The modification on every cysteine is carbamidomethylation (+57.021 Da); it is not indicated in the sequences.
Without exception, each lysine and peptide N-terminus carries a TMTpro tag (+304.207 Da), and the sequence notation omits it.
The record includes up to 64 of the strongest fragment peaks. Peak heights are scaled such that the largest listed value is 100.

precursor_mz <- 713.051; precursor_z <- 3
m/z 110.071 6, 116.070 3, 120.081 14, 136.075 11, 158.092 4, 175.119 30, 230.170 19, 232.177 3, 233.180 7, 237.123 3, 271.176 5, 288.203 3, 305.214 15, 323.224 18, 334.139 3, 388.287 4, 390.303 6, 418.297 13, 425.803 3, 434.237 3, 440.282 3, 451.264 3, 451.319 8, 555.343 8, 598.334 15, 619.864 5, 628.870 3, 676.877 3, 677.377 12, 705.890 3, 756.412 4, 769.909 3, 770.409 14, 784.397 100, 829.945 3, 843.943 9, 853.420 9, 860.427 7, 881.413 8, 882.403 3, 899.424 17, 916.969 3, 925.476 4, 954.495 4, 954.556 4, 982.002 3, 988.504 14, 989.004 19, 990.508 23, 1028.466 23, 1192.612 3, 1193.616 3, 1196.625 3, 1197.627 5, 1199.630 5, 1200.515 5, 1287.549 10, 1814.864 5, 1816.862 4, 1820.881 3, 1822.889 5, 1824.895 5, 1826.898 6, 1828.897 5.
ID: IKSGN(+0.98)EN(+0.98)GEFYLR (98%)
Molecular formula: C83[13C]14H151N19[15N]4O30; Monoisotopic mass: 2136.1348 Da; Explained intensity: 62%; Bond coverage: 11 of 12; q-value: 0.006; Protein: EGF-containing fibulin-like extracellular matrix protein 1 (EFEMP1, Q12805); Protein positions: 428-440
What each peak is: 120.081: imm. F, 136.075: imm. Y, 158.092: y1-17, 175.119: y1, 271.176: y2-17, 288.203: y2, 305.214: whole tag, 334.139: int. GEF, 390.303: a1, 418.297: b1, 425.803: b2^2, 434.237: y3-17, 451.264: y3, 555.343: b5^2, 598.334: y4, 619.864: b6^2, 677.377: b7^2, 705.890: b8^2, 770.409: b9^2, 784.397: y6, 843.943: b10^2, 860.427: y12^2, 881.413: y7-18, 882.403: y7-17, 899.424: y7, 916.969: b11-17^2, 925.476: b11^2, 1028.466: y8, 1200.515: y10, 1287.549: y11

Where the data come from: Species: Homo sapiens. The enzyme used for digestion was trypsin. Tandem mass spectra were obtained on Orbitrap Exploris 480 by means of HCD fragmentation.